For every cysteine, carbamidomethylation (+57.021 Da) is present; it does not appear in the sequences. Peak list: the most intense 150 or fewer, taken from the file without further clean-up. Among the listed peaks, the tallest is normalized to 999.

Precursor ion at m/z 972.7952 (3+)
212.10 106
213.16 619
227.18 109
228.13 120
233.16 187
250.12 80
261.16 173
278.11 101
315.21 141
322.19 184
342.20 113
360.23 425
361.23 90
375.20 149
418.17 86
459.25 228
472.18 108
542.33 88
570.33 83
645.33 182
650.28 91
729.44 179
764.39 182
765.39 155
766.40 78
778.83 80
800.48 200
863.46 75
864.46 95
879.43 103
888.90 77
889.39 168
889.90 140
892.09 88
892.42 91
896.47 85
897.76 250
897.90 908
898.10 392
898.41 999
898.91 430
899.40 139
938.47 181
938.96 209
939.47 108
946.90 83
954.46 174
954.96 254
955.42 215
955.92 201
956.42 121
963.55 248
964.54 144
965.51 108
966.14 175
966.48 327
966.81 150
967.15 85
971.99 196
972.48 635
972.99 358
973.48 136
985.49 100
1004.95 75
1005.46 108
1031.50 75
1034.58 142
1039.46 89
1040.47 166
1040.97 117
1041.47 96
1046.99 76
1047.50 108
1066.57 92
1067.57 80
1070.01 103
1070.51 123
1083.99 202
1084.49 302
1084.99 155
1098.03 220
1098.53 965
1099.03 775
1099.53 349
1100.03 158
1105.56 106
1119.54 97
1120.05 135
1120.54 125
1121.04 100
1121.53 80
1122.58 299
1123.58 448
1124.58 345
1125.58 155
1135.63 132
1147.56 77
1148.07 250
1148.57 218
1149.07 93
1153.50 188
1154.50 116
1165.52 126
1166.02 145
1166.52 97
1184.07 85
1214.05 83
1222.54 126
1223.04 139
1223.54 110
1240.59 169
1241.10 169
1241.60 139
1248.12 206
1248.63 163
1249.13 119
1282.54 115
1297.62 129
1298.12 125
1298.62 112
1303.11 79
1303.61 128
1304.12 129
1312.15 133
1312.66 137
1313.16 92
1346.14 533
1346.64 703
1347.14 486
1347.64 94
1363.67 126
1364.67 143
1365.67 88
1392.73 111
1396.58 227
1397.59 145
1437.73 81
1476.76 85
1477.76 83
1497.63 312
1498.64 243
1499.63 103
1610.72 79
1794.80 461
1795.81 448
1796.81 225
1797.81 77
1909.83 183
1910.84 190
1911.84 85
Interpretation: VLFLNYSAVDPSLTNENCSFWHFR [99%]
Modified residues: only the fixed ones; Calculated mass: 2915.3701 Da; Error: -2.2 ppm; Bonds covered: 19 of 23; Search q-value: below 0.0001; Taxon: Cupriavidus necator; Order not shown by the fragments: V1-L2, P11-S12, S19-F20, F23-R24
Explained peaks: 213.16: b2; 322.19: y2; 360.23: b3; 361.23: b3 isotope; 375.20: int(FLN); 459.25: y3; 570.33: b5-NH3; 645.33: y4; 879.43: y6; 888.90: y14-H2O²⁺; 889.39: y14-NH3²⁺; 889.90: y14-NH3²⁺ isotope; 897.90: y14²⁺; 898.41: y14²⁺ isotope; 898.91: y14²⁺ 2nd isotope; 899.40: y14²⁺ 3rd isotope; 955.42: y15²⁺; 955.92: y15²⁺ isotope; 956.42: y15²⁺ 2nd isotope; 1004.95: y16²⁺; 1005.46: y16²⁺ isotope; 1039.46: y7; 1040.47: y17²⁺; 1040.97: y17²⁺ isotope; 1041.47: y17²⁺ 2nd isotope; 1083.99: y18²⁺; 1084.49: y18²⁺ isotope; 1084.99: y18²⁺ 2nd isotope; 1105.56: b10-NH3; 1122.58: b10; 1153.50: y8; 1154.50: y8 isotope; 1165.52: y19²⁺; 1166.02: y19²⁺ isotope; 1166.52: y19²⁺ 2nd isotope; 1222.54: y20²⁺; 1223.04: y20²⁺ isotope; 1223.54: y20²⁺ 2nd isotope; 1282.54: y9; 1396.58: y10; 1397.59: y10 isotope; 1497.63: y11; 1498.64: y11 isotope; 1499.63: y11 2nd isotope; 1610.72: y12; 1794.80: y14; 1795.81: y14 isotope; 1796.81: y14 2nd isotope; 1797.81: y14 3rd isotope; 1909.83: y15; 1910.84: y15 isotope; 1911.84: y15 2nd isotope

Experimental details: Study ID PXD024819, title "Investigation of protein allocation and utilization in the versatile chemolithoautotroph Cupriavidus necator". Organism(s): Cupriavidus necator H16. The sample: strain: H16 (DSM 428); genome: GCA_000009285.2; material: whole cells; setting: chemostat steady state; medium: minimal medium, ammonium limitation (fructose carbon source); dilution rate: 0.25 per hour. For digestion, trypsin was used. The spectra come from Q Exactive HF, and fragmentation was by HCD.